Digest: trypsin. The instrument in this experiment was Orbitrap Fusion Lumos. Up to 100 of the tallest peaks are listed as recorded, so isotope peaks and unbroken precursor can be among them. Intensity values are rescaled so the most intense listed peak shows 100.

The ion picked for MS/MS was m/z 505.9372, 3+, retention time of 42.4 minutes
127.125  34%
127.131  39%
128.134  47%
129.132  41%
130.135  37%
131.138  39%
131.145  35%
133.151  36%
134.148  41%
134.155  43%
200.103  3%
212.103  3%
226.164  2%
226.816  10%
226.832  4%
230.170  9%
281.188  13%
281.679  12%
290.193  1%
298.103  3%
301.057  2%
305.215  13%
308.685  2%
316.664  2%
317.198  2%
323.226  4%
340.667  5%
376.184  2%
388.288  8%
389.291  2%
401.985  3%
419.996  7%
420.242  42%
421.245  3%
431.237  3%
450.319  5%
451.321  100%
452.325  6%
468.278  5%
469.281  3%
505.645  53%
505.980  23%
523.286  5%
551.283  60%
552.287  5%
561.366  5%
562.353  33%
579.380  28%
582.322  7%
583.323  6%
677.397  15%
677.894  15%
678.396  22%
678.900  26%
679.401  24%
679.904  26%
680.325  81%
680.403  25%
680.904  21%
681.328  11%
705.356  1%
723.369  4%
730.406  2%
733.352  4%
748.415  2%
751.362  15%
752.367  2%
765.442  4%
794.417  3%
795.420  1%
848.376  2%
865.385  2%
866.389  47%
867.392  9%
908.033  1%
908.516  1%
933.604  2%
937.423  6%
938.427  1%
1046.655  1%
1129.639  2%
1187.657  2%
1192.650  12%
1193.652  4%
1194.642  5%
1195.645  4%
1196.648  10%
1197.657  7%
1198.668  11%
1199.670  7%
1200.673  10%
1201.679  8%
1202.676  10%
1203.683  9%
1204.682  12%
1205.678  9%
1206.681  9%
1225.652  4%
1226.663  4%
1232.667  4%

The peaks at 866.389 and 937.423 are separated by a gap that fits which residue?
The interval measures 71.034 and matches alanine (A), residue mass 71.037.

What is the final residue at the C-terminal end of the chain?
Residue: lysine (K).

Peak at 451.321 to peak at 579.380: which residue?
The interval measures 128.059 and matches glutamine (Q), residue mass 128.059.

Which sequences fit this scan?
[+304.2071]-DMEADAQK[+304.2071], firm

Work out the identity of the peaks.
{"127.125": "tag reporter", "127.131": "tag reporter", "128.134": "tag reporter", "129.132": "tag reporter", "130.135": "tag reporter", "131.138": "tag reporter", "131.145": "tag reporter", "133.151": "tag reporter", "134.148": "tag reporter", "134.155": "tag reporter", "200.103": "int(AQ)", "226.164": "y1++", "281.679": "y2-NH3++", "290.193": "y2++", "305.215": "intact tag", "317.198": "y3-NH3++", "420.242": "b1", "421.245": "b1 iso1", "451.321": "y1", "452.325": "y1 iso1", "523.286": "a2", "551.283": "b2", "552.287": "b2 iso1", "561.366": "y2-H2O", "562.353": "y2-NH3", "579.380": "y2", "680.325": "b3", "681.328": "b3 iso1", "723.369": "a4", "733.352": "b4-H2O", "748.415": "y4-NH3", "751.362": "b4", "752.367": "b4 iso1", "765.442": "y4", "848.376": "b5-H2O", "866.389": "b5", "867.392": "b5 iso1", "937.423": "b6", "938.427": "b6 iso1"}

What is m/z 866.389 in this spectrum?
The annotation at m/z 866.389 is b5, which stands for the first 5 residues (DMEAD), charge 1+.

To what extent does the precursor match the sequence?
Expected m/z 505.9371; deviation +0.1 ppm.

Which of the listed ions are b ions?
b1, b2, b3, b4, b5 and b6.

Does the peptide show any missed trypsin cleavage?
No missed cleavages.